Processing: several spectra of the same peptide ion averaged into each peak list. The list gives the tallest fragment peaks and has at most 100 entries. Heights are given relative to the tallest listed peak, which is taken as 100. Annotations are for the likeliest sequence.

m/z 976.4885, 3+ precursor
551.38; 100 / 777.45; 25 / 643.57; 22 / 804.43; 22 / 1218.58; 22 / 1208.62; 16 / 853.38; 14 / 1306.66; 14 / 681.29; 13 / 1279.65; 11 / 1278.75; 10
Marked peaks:
y7+: 804.43
y12+: 1218.58
b6+: 681.29
y8-H3PO4+: 777.45
b5-NH3+: 551.38
b27++ or y14-H3PO4+: 1278.75
Peptide call: QVVQILTGTPETAAAAASGGTQAS[Phospho]PPAPQK
Confidence: tentative

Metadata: Sample from Zea mays. Fragmentation was carried out by HCD. Fragment masses are of low resolution, good to about 0.5 m/z.